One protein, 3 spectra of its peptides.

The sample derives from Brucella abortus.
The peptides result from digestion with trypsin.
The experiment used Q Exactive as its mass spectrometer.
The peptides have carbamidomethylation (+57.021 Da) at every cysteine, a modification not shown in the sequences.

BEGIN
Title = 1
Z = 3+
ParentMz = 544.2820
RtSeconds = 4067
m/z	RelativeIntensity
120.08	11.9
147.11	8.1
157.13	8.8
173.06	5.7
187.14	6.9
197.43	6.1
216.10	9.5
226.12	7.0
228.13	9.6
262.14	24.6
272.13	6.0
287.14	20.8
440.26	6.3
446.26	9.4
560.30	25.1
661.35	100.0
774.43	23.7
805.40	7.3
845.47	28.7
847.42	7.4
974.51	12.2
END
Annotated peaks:
- 147.11: y1
- 173.06: b2
- 216.10: int(TN)
- 228.13: int(VQ)
- 262.14: y2
- 272.13: b3
- 287.14: int(TNA)
- 446.26: y4
- 560.30: y5
- 661.35: y6
- 774.43: y7
- 845.47: y8
- 974.51: y9
Candidates, best first: {"GDVQGSIEAITNALDK": 0.99}

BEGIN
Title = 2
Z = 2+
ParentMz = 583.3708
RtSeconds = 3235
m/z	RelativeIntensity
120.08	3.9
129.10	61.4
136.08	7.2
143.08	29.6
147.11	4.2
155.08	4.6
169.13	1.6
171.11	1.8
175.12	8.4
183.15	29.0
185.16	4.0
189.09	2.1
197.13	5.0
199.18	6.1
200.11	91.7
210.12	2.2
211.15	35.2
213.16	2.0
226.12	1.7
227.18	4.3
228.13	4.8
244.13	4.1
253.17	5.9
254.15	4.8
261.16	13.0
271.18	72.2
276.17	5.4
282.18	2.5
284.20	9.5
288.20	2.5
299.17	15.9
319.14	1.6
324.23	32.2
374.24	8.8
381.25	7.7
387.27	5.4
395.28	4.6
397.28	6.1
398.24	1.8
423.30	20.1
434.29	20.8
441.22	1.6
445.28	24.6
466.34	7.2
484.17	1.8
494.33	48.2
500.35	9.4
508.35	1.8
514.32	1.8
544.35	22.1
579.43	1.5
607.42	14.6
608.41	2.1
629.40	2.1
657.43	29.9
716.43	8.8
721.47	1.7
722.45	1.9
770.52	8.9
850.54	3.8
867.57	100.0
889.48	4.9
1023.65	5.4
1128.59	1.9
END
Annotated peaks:
- 129.10: y1-H2O
- 143.08: b2
- 147.11: y1
- 169.13: int(VP-CO)
- 171.11: int(VA)
- 185.16: int(IV-CO)
- 197.13: int(VP)
- 199.18: int(II-CO)
- 200.11: b3
- 213.16: int(IV)
- 227.18: int(II)
- 228.13: int(IN)
- 244.13: y2-NH3
- 254.15: int(GVP)
- 261.16: y2
- 271.18: a4
- 284.20: int(IVA)
- 299.17: b4
- 324.23: int(PII)
- 374.24: y3
- 397.28: int(IIVA)
- 423.30: int(VPII)
- 434.29: y8++
- 445.28: y4
- 494.33: int(PIIVA)
- 544.35: y5
- 607.42: int(PIIVAI)
- 657.43: y6
- 770.52: y7
- 850.54: y8-NH3
- 867.57: y8
Candidates, best first: {"AAGVPIIVAINK": 0.99}

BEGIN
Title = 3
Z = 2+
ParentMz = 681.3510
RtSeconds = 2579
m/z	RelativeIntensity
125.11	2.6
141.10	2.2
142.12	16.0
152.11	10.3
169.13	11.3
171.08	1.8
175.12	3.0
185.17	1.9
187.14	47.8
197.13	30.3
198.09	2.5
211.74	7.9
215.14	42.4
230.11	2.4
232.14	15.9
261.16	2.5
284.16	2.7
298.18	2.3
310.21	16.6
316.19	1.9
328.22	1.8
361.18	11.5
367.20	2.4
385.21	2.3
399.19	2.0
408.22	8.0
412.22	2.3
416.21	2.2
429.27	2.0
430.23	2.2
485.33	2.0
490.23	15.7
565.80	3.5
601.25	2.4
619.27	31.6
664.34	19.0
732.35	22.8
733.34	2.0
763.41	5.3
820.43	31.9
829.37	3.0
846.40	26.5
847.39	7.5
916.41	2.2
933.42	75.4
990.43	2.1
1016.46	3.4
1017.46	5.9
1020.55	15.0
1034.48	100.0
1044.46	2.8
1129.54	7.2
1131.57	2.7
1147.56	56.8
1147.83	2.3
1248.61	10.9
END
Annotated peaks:
- 175.12: y1
- 187.14: a2
- 197.13: b2-H2O
- 215.14: b2
- 232.14: y2
- 298.18: int(TLT-H2O)
- 310.21: b3-H2O
- 316.19: int(TLT)
- 328.22: b3
- 361.18: y3
- 416.21: int(LTSN)
- 429.27: b4
- 490.23: y4
- 601.25: y5-H2O
- 619.27: y5
- 732.35: y6
- 829.37: y7-NH3
- 846.40: y7
- 916.41: y8-NH3
- 933.42: y8
- 1034.48: y9
- 1129.54: y10-H2O
- 1147.56: y10
- 1248.61: y11
Candidates, best first: {"LTLTSNLEEEGR": 0.99}
Likely co-fragmented peptide: LTQSLGVGAQFGGK [z=2] - y3 261.16, y4 408.22, y7 664.34, y8 763.41, y9 820.43, y11 1020.55

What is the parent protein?
Translation initiation factor IF-2 (infB, Q57AA0).

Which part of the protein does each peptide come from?
LTLTSNLEEEGR (337-348), AAGVPIIVAINK (556-567), GDVQGSIEAITNALDK (765-780).

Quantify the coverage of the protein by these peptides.
The peptides include 40 of the 959 residues of the protein (4%).